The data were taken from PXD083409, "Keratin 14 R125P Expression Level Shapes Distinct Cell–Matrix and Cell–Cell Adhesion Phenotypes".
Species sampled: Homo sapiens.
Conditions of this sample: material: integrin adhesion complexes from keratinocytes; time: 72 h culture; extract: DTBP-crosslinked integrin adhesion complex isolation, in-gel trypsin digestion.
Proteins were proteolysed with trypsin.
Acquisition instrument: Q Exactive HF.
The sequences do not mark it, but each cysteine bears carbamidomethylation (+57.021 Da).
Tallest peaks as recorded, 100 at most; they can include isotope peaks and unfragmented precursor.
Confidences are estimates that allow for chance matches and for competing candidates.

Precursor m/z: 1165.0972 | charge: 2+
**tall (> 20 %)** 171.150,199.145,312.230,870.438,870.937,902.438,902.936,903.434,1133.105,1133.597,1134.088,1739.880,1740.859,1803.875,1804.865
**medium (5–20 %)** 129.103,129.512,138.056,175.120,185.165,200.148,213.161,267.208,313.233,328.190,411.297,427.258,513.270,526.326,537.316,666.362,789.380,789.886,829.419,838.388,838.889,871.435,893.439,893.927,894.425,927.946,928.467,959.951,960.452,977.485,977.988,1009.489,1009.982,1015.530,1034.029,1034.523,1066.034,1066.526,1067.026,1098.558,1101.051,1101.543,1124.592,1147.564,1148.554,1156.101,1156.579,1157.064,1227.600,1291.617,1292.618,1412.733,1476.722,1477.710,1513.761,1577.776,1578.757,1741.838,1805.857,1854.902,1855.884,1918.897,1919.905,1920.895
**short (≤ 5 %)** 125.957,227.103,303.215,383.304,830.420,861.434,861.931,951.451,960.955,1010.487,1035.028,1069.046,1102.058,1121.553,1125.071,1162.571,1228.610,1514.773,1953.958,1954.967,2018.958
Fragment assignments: {"303.215": "y2", "537.316": "y4", "666.362": "y5", "829.419": "y6", "1015.530": "y8", "1162.571": "y9", "1291.617": "y10", "1476.722": "y12", "1577.776": "y13", "789.380": "y13++", "1803.875": "y15", "902.438": "y15++", "1918.897": "y16", "959.951": "y16++", "1009.489": "y17++", "1066.034": "y18++", "199.145": "b2", "312.230": "b3", "411.297": "b4", "526.326": "b5", "129.103": "y1-H2O", "1098.558": "y9-CH4SO", "1227.600": "y10-CH4SO", "870.438": "y15-CH4SO++", "893.439": "y15-H2O++", "893.927": "y15-NH3++", "1854.902": "y16-CH4SO", "927.946": "y16-CH4SO++", "951.451": "y16-NH3++", "1953.958": "y17-CH4SO", "977.485": "y17-CH4SO++", "1034.029": "y18-CH4SO++", "171.150": "a2", "383.304": "a4", "1156.101": "p-H2O++", "1156.579": "p-NH3++", "185.165": "internal-VI-CO", "213.161": "internal-VI", "227.103": "internal-PE", "328.190": "internal-IVD", "427.258": "internal-VIVD", "513.270": "internal-PETGK", "200.148": "b2 iso1", "313.233": "b3 iso1", "789.886": "y13++ iso1", "830.420": "y6 iso1", "870.937": "y15-CH4SO++ iso1", "871.435": "y15-CH4SO++ iso2", "894.425": "y15-NH3++ iso1", "902.936": "y15++ iso1", "903.434": "y15++ iso2", "960.452": "y16++ iso1", "960.955": "y16++ iso2", "977.988": "y17-CH4SO++ iso1", "1009.982": "y17++ iso1", "1010.487": "y17++ iso2", "1034.523": "y18-CH4SO++ iso1", "1035.028": "y18-CH4SO++ iso2", "1066.526": "y18++ iso1", "1067.026": "y18++ iso2", "1228.610": "y10-CH4SO iso1", "1292.618": "y10 iso1", "1804.865": "y15 iso1", "1805.857": "y15 iso2", "1919.905": "y16 iso1", "1920.895": "y16 iso2", "1954.967": "y17-CH4SO iso1"}
Proposed sequence: VVIVDPETGKEM[+15.9949]SVYEAYRK
Match confidence: confident, 99%
Other possibilities: none in contention
PTMs: oxidation on M12
Monoisotopic mass: 2328.1671 Da
Precursor mass error: +5.4 ppm
Explained intensity: 70%
Cleavages seen: 13 of 19
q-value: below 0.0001
Source protein: Plectin (PLEC, Q15149)
Precursor neutral mass: 2328.180 Da
Stretches of unproven order: P6-E7, G9-K10, S13-V14, A17-Y18, R19-K20